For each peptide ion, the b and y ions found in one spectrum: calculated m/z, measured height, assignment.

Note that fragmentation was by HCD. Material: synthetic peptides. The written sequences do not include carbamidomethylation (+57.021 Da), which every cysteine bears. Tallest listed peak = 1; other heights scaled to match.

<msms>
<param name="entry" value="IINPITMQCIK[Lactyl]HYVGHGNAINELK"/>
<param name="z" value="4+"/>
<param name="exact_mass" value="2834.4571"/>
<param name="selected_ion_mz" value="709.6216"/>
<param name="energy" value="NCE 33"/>
<mz_values>227.175 1052.548 858.468 260.197 147.113 341.218 826.431 1151.617 726.373 503.282 1314.680 882.973 657.844 687.404 995.527 1451.739</mz_values>
<intensity_values>1.000 0.573 0.440 0.402 0.365 0.267 0.263 0.248 0.246 0.238 0.167 0.128 0.115 0.092 0.092 0.090</intensity_values>
<ion>"b2" "y10" "y8" "y2" "y1" "b3" "y14 2+" "y11" "y13 2+" "y4" "y12" "y15 2+" "y12 2+" "y6" "y9" "y13"</ion>
</msms>

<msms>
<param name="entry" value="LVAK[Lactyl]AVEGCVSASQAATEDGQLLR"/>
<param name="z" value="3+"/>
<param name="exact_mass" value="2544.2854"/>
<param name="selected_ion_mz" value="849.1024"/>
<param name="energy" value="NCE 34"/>
<mz_values>1002.521 931.484 1073.559 586.367 830.437 175.119 701.394 654.419 1288.649 555.350 213.160 1201.617 288.203 783.461 484.313 401.287 1446.718 840.483 284.197 1359.686 529.346</mz_values>
<intensity_values>1.000 0.703 0.702 0.487 0.404 0.398 0.331 0.259 0.250 0.243 0.206 0.200 0.199 0.179 0.156 0.140 0.125 0.086 0.080 0.064 0.033</intensity_values>
<ion>"y9" "y8" "y10" "y5" "y7" "y1" "y6" "b6" "y12" "b5" "b2" "y11" "y2" "b7" "b4" "y3" "y14" "b8" "b3" "y13" "y4"</ion>
</msms>

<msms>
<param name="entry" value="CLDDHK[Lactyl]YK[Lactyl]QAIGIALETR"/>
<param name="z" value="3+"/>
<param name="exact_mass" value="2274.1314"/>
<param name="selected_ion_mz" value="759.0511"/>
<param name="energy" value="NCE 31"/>
<mz_values>759.436 589.330 872.520 276.167 943.557 175.119 702.414 518.293 1071.616 1001.516 758.859 1271.732 886.489 405.209 843.911 1573.732 380.222</mz_values>
<intensity_values>1.000 0.151 0.139 0.082 0.051 0.041 0.038 0.033 0.025 0.016 0.015 0.010 0.009 0.008 0.005 0.004 0.002</intensity_values>
<ion>"y7" "y5" "y8" "y2" "y9" "y1" "y6" "y4" "y10" "y16 2+" "b11 2+" "y11" "y14 2+" "y3" "b13 2+" "b12" "y7 2+"</ion>
</msms>

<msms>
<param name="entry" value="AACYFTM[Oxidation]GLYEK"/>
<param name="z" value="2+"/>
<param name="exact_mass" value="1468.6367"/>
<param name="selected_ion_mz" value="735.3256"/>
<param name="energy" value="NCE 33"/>
<mz_values>147.113 1004.476 439.219 857.407 143.081 1167.539 609.324 276.155 552.303</mz_values>
<intensity_values>1.000 0.876 0.842 0.801 0.708 0.652 0.650 0.307 0.160</intensity_values>
<ion>"y1" "y8" "y3" "y7" "b2" "y9" "y5" "y2" "y4"</ion>
</msms>